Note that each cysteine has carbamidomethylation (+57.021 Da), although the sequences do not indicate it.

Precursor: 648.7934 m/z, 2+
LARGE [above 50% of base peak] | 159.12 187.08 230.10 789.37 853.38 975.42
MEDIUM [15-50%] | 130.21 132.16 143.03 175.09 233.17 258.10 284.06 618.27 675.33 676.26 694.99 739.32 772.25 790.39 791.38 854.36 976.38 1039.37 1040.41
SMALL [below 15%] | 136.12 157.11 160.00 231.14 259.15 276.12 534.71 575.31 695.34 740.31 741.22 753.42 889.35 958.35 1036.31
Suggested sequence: AWWNGGM(+15.99)TTTR
Reliability: almost certain
Other possibilities: none
Formula: C56H81N17O17S; Precursor error: +0.4 ppm; Matched intensity: 39%; Bonds covered: 5 of 10; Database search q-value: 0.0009; Protein: peptidylprolyl isomerase (Tery_1312, Q116D7); Position in protein: 35-45; Observed mass: 1295.572 Da; Specificity: one end was not made by the enzyme
Ions assigned:
157.11 y1-18
159.12 W immonium
175.09 y1
230.10 a2
258.10 b2
276.12 y2
739.32 y7
740.31 y7 M+1
853.38 y8
854.36 y8 M+1
1039.37 y9
1040.41 y9 M+1

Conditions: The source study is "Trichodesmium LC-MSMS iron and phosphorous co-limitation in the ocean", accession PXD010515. Sample species: Trichodesmium erythraeum IMS101. Recorded for this sample: strain: IMS101. The proteins were cleaved with trypsin. The peptides were measured on Orbitrap Fusion. MS2 resolution: low (0.5 m/z tolerance).